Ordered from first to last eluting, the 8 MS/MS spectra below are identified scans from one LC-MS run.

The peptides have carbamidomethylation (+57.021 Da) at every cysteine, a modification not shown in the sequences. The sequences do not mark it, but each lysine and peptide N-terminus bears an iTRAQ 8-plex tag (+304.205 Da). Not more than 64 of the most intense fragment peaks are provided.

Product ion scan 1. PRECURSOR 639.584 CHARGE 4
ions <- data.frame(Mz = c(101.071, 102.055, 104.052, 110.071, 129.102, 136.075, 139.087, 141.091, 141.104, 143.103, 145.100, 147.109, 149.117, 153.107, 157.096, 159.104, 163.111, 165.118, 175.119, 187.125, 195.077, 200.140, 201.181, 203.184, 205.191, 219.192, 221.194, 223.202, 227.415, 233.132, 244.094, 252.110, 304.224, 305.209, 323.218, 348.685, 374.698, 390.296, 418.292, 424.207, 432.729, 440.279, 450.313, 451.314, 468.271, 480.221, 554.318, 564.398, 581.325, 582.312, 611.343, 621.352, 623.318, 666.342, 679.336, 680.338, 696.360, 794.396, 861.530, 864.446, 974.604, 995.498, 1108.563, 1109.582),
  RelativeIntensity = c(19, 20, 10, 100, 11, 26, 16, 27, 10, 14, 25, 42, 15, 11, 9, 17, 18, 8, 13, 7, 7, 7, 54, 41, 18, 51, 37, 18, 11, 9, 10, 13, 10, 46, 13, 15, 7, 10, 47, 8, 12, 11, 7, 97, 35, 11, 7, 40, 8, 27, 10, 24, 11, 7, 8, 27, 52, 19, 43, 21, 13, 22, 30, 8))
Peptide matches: {"YNNPAMLHNIDQEM(ox)LK": "99%"}
Backbone bonds with an ion: 11 of 15 | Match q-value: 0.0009
Labelled peaks: 451.31 is y1 +K; 564.40 is y2 +L; 468.27 is b1 +Y; 582.31 is b2 +N; 696.36 is b3 +N; 864.45 is b5 +PA; 995.50 is b6 +M; 1108.56 is b7 +L; 623.32 is b8^2 +H; 680.34 is b9^2 +N; 794.40 is b11^2 +ID; 679.34 is b3-NH3; 440.28 is a1; 554.32 is a2; 101.07 is imm(Q); 102.06 is imm(E); 104.05 is imm(M); 110.07 is imm(H); 136.08 is imm(Y); 305.21 is whole tag

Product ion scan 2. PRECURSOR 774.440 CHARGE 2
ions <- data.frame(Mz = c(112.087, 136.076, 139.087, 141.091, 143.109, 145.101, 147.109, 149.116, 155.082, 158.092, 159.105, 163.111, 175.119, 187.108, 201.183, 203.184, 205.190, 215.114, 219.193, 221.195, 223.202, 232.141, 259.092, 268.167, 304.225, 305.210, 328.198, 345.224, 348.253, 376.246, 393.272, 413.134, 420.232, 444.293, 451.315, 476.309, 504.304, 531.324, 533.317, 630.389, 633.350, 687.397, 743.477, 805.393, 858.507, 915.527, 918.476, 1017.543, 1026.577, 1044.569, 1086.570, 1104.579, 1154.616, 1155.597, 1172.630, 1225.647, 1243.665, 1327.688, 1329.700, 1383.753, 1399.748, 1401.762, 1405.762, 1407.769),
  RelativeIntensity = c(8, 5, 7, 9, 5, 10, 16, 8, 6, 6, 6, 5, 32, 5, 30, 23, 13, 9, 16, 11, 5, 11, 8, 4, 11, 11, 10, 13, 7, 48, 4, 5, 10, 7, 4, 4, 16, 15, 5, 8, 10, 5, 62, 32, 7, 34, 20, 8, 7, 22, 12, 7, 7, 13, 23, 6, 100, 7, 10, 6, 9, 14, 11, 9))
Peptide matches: {"AQEGDLVSVIGR": "99%"}
Backbone bonds with an ion: 11 of 11 | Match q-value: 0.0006
Labelled peaks: 175.12 is y1 +R; 232.14 is y2 +G; 345.22 is y3 +I; 444.29 is y4 +V; 531.32 is y5 +S; 630.39 is y6 +V; 743.48 is y7 +L; 858.51 is y8 +D; 915.53 is y9 +G; 1044.57 is y10 +E; 1172.63 is y11 +Q; 376.25 is b1 +A; 504.30 is b2 +Q; 633.35 is b3 +E; 805.39 is b5 +GD; 918.48 is b6 +L; 1017.54 is b7 +V; 1104.58 is b8 +S; 158.09 is y1-NH3; 215.11 is y2-NH3; 328.20 is y3-NH3; 1026.58 is y10-H2O; 1154.62 is y11-H2O; 1155.60 is y11-NH3; 1086.57 is b8-H2O; 348.25 is a1; 476.31 is a2; 187.11 is int VS; 112.09 is imm(R-NH3); 305.21 is whole tag

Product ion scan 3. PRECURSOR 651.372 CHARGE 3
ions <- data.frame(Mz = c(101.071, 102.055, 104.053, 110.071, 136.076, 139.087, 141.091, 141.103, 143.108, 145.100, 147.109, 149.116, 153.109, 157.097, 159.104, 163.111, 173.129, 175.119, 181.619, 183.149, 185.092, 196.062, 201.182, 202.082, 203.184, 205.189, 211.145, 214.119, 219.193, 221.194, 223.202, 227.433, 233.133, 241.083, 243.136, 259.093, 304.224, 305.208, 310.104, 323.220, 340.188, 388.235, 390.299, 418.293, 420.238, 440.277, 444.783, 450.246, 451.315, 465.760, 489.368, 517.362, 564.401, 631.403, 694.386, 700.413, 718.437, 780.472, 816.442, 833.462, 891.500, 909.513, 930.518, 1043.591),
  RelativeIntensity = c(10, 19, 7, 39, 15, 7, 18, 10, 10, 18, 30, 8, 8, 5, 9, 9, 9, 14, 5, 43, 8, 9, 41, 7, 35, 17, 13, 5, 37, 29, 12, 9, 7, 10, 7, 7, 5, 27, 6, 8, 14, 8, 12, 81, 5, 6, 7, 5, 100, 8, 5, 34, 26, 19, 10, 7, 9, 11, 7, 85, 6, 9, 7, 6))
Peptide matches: {"IVNSDPIEESIK": "99%"}
Backbone bonds with an ion: 10 of 11 | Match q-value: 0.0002
Labelled peaks: 451.32 is y1 +K; 564.40 is y2 +I; 780.47 is y4 +ES; 909.51 is y5 +E; 418.29 is b1 +I; 517.36 is b2 +V; 631.40 is b3 +N; 718.44 is b4 +S; 833.46 is b5 +D; 930.52 is b6 +P; 1043.59 is b7 +I; 891.50 is y5-H2O; 816.44 is b5-NH3; 390.30 is a1; 489.37 is a2; 102.06 is imm(E); 305.21 is whole tag

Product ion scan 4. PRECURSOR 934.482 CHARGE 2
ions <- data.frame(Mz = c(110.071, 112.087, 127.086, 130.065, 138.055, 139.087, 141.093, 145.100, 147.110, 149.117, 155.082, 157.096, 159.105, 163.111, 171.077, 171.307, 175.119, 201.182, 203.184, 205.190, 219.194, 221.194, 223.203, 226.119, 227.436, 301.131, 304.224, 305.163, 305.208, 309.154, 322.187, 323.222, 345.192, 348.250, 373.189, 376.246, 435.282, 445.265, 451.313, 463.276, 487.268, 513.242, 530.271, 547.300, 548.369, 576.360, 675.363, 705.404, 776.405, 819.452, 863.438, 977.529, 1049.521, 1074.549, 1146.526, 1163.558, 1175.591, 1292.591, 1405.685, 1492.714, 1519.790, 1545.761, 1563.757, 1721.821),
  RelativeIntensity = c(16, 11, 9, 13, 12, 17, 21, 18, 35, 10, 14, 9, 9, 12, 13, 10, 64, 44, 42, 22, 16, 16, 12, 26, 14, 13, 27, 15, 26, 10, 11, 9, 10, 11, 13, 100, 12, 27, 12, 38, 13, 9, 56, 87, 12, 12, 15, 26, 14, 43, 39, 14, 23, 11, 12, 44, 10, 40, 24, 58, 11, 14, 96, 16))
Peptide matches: {"ASLENWSTQPGAFR": "99%"}
Backbone bonds with an ion: 11 of 13 | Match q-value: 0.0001 | Organism: Capra hircus
Labelled peaks: 175.12 is y1 +R; 322.19 is y2 +F; 547.30 is y5 +PGA; 675.36 is y6 +Q; 776.41 is y7 +T; 863.44 is y8 +S; 1049.52 is y9 +W; 1163.56 is y10 +N; 1292.59 is y11 +E; 1405.69 is y12 +L; 1492.71 is y13 +S; 376.25 is b1 +A; 463.28 is b2 +S; 576.36 is b3 +L; 705.40 is b4 +E; 819.45 is b5 +N; 305.16 is y2-NH3; 530.27 is y5-NH3; 1146.53 is y10-NH3; 445.27 is b2-H2O; 1074.55 is b7-H2O; 1175.59 is b8-H2O; 348.25 is a1; 435.28 is a2; 548.37 is a3; 127.09 is int PG-CO; 155.08 is int PG; 226.12 is int QP; 301.13 is int NW; 373.19 is int PGAF; 112.09 is imm(R-NH3)

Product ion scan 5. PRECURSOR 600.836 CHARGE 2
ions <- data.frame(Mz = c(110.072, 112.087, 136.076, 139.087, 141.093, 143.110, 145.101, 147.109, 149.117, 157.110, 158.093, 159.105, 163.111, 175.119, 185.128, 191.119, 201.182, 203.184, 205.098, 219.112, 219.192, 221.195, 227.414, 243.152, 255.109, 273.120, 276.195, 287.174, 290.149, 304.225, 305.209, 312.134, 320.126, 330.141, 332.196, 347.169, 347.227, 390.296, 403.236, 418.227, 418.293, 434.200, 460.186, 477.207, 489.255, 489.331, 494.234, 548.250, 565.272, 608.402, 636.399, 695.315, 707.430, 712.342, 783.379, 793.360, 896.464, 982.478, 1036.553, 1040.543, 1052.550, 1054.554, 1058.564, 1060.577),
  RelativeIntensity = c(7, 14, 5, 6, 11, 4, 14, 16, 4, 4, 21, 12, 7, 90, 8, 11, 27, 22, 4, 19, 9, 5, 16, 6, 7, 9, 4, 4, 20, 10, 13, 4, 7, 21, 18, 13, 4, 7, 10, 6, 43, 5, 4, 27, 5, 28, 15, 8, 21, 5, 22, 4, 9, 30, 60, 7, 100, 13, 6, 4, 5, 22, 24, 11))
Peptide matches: {"LAFAFGDR": "99%"}
Backbone bonds with an ion: 7 of 7 | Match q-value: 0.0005
Labelled peaks: 175.12 is y1 +R; 290.15 is y2 +D; 347.17 is y3 +G; 494.23 is y4 +F; 565.27 is y5 +A; 712.34 is y6 +F; 783.38 is y7 +A; 418.29 is b1 +L; 489.33 is b2 +A; 636.40 is b3 +F; 707.43 is b4 +A; 157.11 is y1-H2O; 158.09 is y1-NH3; 273.12 is y2-NH3; 330.14 is y3-NH3; 477.21 is y4-NH3; 548.25 is y5-NH3; 695.32 is y6-NH3; 390.30 is a1; 608.40 is a3; 191.12 is int AF-CO; 205.10 is int FG; 219.11 is int AF; 320.13 is int FGD; 112.09 is imm(R-NH3)

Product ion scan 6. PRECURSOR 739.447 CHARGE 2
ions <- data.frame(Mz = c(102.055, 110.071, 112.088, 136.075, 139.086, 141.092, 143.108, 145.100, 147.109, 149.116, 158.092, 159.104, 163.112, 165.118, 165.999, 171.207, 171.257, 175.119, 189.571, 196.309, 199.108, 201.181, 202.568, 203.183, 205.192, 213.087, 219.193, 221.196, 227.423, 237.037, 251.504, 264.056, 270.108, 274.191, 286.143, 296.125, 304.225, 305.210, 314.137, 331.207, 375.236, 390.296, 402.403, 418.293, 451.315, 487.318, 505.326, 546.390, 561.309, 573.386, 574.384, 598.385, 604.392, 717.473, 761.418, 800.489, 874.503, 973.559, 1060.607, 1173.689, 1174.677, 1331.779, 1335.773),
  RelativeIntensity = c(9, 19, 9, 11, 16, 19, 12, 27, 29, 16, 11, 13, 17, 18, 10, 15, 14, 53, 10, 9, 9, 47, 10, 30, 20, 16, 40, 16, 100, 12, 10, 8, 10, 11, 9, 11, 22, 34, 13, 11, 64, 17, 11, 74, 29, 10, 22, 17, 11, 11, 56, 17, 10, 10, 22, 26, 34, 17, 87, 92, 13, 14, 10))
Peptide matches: {"ISVLTVADTVR": "99%"}
Backbone bonds with an ion: 8 of 10 | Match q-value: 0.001
Labelled peaks: 175.12 is y1 +R; 274.19 is y2 +V; 375.24 is y3 +T; 561.31 is y5 +AD; 761.42 is y7 +TV; 874.50 is y8 +L; 973.56 is y9 +V; 1060.61 is y10 +S; 418.29 is b1 +I; 505.33 is b2 +S; 604.39 is b3 +V; 717.47 is b4 +L; 158.09 is y1-NH3; 487.32 is b2-H2O; 390.30 is a1; 286.14 is int VAD; 112.09 is imm(R-NH3)

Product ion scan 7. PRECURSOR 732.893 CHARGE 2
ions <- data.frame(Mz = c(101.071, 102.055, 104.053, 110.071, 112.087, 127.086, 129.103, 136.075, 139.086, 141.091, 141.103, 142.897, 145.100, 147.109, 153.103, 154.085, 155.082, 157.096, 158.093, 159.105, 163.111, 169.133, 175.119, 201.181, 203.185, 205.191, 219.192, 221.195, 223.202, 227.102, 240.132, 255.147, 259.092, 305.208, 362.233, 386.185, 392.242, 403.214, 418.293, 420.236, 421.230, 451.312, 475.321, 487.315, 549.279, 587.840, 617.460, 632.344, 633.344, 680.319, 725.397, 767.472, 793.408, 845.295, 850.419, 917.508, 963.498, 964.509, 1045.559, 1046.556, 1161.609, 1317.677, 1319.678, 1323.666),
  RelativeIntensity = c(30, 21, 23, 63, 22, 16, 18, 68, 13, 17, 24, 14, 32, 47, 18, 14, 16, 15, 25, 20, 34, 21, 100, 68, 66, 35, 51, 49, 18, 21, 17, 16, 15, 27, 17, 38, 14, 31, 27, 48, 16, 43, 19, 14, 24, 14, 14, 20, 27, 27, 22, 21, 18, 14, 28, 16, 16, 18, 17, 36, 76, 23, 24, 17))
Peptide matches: {"DEMLGLVPMR": "99%"}
Backbone bonds with an ion: 8 of 9 | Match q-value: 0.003
Labelled peaks: 175.12 is y1 +R; 403.21 is y3 +PM; 1045.56 is y9; 420.24 is b1 +D; 549.28 is b2 +E; 680.32 is b3 +M; 793.41 is b4 +L; 850.42 is b5 +G; 963.50 is b6 +L; 158.09 is y1-NH3; 386.19 is y3-NH3; 392.24 is a1; 102.06 is imm(E); 104.05 is imm(M); 112.09 is imm(R-NH3); 964.51 is b6 M+1

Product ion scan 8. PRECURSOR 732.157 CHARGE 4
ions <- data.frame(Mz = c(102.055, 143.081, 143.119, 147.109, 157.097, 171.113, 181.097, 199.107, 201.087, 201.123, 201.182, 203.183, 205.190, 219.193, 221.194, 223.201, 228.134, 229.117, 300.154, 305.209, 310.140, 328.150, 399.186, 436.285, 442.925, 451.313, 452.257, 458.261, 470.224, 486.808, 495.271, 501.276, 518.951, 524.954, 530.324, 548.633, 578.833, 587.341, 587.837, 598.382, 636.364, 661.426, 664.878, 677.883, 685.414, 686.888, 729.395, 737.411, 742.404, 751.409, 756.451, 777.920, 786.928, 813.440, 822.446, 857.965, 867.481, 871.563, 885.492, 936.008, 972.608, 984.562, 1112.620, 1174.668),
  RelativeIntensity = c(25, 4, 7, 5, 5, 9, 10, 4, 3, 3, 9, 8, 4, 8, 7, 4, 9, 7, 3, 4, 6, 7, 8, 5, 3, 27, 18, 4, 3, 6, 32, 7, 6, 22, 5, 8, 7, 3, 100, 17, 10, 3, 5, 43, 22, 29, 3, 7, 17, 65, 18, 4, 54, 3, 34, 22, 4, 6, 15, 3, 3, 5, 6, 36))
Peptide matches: {"RLSPITSDPTEAAAVGAVEASFK": "99%"}
Backbone bonds with an ion: 19 of 22 | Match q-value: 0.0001 | Organism: Capra hircus
Labelled peaks: 451.31 is y1 +K; 598.38 is y2 +F; 685.41 is y3 +S; 756.45 is y4 +A; 885.49 is y5 +E; 984.56 is y6 +V; 1112.62 is y8 +GA; 661.43 is b3 +RLS; 871.56 is b5 +PI; 436.29 is b5^2; 972.61 is b6 +T; 486.81 is b6^2; 530.32 is b7^2 +S; 1174.67 is b8 +D; 587.84 is b8^2; 636.36 is b9^2 +P; 686.89 is b10^2 +T; 751.41 is b11^2 +E; 786.93 is b12^2 +A; 822.45 is b13^2 +A; 857.97 is b14^2 +A; 936.01 is b16^2 +VG; 867.48 is y5-H2O; 578.83 is b8-H2O^2; 677.88 is b10-H2O^2; 742.40 is b11-H2O^2; 777.92 is b12-H2O^2; 813.44 is b13-H2O^2; 143.08 is int AA; 143.12 is int AV-CO; 157.10 is int VG; 171.11 is int AV; 181.10 is int PT-H2O; 199.11 is int PT; 201.09 is int EA; 201.12 is int LS; 228.13 is int AVG; 229.12 is int VE; 300.15 is int AVE; 310.14 is int PTE-H2O; 328.15 is int PTE; 399.19 is int PTEA; 470.22 is int PTEAA; 102.06 is imm(E); 305.21 is whole tag

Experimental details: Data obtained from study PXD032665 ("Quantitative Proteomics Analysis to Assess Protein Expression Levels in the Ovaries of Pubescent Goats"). Organism: Capra hircus. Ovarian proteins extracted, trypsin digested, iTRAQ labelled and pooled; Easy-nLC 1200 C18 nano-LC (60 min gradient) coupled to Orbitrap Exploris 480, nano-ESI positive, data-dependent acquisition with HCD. Sample details: strain: Anhui white goat; material: ovary; itraq mix: prepubertal and pubertal ovaries. The protease used was trypsin.